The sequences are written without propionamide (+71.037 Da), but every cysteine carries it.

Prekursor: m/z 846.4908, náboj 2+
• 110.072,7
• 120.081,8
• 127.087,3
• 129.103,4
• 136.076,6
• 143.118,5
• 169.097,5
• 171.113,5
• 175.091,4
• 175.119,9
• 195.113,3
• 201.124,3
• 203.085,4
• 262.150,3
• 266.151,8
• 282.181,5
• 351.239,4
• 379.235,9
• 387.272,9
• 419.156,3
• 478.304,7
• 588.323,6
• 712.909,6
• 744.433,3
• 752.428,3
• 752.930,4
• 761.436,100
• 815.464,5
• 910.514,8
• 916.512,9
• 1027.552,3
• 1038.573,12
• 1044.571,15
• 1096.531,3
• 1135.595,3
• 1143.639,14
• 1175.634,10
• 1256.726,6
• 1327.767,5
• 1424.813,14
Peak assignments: y1+ +R = 175.119, y3+ +VL = 387.272, y6+ +ELD = 744.433, y7+ +A = 815.464, y8+ +T = 916.512, y9+ +Q = 1044.571, y10+ +V = 1143.639, y11+ +L = 1256.726, y12+ +A = 1327.767, y13+ +P = 1424.813, y13++ = 712.909, y14++ +P = 761.436, b2+ +GL = 171.113, y9-NH3+ = 1027.552, y14-H2O++ = 752.428, y14-NH3++ = 752.930, a2+ = 143.118, internal PA = 169.097, internal PP = 195.113, internal PPA = 266.151, internal PAL = 282.181, internal LPPA = 379.235, internal PPALV = 478.304
Sequences that fit: {"GLPPALVQTAELDVLR": "99%"}
Molecular formula: C76H130N20O23; Calculated mass: 1690.9618 Da; Precursor mass error: +3.1 ppm; Bond coverage: 11 of 15; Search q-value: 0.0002; Observed mass: 1690.967 Da; Order not fixed by the main ion series: G1-L2, E11-D13, V14-L15

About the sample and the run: Protein cleavage by trypsin. Instrument of acquisition: Q Exactive.